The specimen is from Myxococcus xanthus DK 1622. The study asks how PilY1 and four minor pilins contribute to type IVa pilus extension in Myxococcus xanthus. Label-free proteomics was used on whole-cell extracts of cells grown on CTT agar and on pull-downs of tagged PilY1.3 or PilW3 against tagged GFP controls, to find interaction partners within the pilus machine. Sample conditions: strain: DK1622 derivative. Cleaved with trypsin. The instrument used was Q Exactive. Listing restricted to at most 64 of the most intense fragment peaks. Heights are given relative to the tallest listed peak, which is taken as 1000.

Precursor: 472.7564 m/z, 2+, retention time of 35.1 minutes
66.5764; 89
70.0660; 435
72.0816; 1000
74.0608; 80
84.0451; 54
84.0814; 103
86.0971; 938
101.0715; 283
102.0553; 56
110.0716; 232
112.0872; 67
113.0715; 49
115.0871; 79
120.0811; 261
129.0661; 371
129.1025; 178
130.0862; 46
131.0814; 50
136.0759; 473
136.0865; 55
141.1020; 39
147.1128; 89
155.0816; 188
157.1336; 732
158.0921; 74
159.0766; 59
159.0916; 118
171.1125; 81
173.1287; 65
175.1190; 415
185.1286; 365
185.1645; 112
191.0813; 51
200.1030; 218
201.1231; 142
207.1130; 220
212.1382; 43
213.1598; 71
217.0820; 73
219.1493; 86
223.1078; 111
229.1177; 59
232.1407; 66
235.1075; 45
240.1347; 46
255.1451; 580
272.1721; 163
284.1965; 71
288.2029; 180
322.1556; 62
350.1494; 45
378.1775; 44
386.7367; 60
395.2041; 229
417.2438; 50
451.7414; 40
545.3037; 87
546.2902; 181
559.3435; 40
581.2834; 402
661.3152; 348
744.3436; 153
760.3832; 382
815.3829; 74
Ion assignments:
- 72.0816: Imm-V
- 84.0451: Imm-E-H2O
- 86.0971: Imm-L/I
- 102.0553: Imm-E
- 112.0872: Imm-R-NH3
- 157.1336: a2+
- 158.0921: y1-NH3+
- 175.1190: y1+
- 185.1286: b2+
- 185.1645: internal LV-CO
- 213.1598: internal LV
- 284.1965: b3+
- 288.2029: y2+
- 322.1556: y5-H2O++
- 417.2438: y3+
- 546.2902: y4+
- 661.3152: y5+
- 760.3832: y6+
Interpretation: ALVDEELR
How sure: toss-up
Alternative assignments: ALVDEEIR [toss-up]
Leucine and isoleucine cannot be told apart here.
Likely interfering peptide: GAAYWYGR [z=2] - b2+ 129.0661, b3+ 200.1030, y2+ 232.1407, y3+ 395.2041, y4+ 581.2834, y5+ 744.3436, y6+ 815.3829